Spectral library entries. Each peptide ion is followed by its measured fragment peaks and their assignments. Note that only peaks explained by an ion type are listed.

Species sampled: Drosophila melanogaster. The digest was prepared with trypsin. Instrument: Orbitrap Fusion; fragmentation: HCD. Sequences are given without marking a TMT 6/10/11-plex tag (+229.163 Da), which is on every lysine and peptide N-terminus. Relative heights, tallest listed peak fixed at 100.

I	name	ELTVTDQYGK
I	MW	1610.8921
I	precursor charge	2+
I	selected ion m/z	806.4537
MZ;Height;annotation
230.170;100;whole tag
331.217;24;a1
359.212;58;b1
376.275;22;y1
433.297;31;y2
444.302;11;a2
472.296;30;b2
545.349;6;a3
555.333;10;b3-18
573.344;42;b3
596.360;21;y3
644.417;6;a4
654.402;6;b4-18
672.413;19;b4
707.391;12;y4-17
724.419;34;y4
773.459;8;b5
839.446;12;y5
888.487;36;b6
940.494;21;y6
1016.545;12;b7
1039.562;11;y7
1140.608;8;y8
1141.612;11;y8 isotope
1179.609;4;b8
1180.611;5;b8 isotope
1253.693;7;y9
1254.700;8;y9 isotope
Confidence: firm, 99%

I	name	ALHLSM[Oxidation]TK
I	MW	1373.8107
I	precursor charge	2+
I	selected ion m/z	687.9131
MZ;Height;annotation
230.170;35;whole tag
273.212;11;a1
301.207;26;b1
364.234;2;LHL internal
376.276;19;y1
386.296;8;a2
414.291;27;b2
460.297;4;y2-17
477.323;8;y2
523.355;15;a3
551.350;29;b3
560.360;9;y3-64
624.359;1;y3
636.440;4;a4
647.392;28;y4-64
655.914;100;parent-64^2
664.434;13;b4
711.391;5;y4
723.472;5;a5
733.456;2;b5-18
751.467;6;b5
760.477;20;y5-64
824.476;4;y5
834.504;3;b6-64
897.536;16;y6-64
961.535;2;y6
1010.620;6;y7-64
Confidence: firm, 99%